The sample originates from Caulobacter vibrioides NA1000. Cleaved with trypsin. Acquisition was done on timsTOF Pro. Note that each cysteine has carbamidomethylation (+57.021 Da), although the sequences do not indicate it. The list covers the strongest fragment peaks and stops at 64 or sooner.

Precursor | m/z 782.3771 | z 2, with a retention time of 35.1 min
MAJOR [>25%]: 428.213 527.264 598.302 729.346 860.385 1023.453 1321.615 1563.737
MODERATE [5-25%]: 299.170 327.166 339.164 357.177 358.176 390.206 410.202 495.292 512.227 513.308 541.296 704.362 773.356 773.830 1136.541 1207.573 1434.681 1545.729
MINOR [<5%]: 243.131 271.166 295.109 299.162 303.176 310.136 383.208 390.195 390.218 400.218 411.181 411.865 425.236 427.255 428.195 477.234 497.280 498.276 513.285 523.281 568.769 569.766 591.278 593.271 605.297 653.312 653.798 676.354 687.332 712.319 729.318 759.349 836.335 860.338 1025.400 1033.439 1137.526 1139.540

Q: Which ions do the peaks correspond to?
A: 303.176 is y3 +GAR | 390.206 is y4 +S | 527.264 is y5 +H | 598.302 is y6 +A | 729.346 is y7 +M | 860.385 is y8 +M | 1023.453 is y9 +Y | 512.227 is y9++ | 1136.541 is y10 +I | 568.769 is y10++ | 1207.573 is y11 +A | 1321.615 is y12 +N | 1434.681 is y13 +I | 243.131 is b2 +EI | 357.177 is b3 +N | 428.213 is b4 +A | 541.296 is b5 +I | 704.362 is b6 +Y | 712.319 is y7-NH3 | 339.164 is b3-H2O | 410.202 is b4-H2O | 411.181 is b4-NH3 | 523.281 is b5-H2O | 687.332 is b6-NH3 | 400.218 is a4 | 773.356 is precursor-H2O++ | 1563.737 is precursor | 295.109 is int YM | 299.170 is int INA

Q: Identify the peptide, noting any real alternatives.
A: EINAIYMMAHSGAR 99%

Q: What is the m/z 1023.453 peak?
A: The peak at m/z 1023.453 comes from y9, that is, the last 9 residues (YMMAHSGAR), charge 1+.

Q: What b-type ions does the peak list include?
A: b2, b3, b4, b5 and b6.

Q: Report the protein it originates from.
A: DNA-directed RNA polymerase subunit beta' (rpoC, Q9AAU1), residues 714 to 727.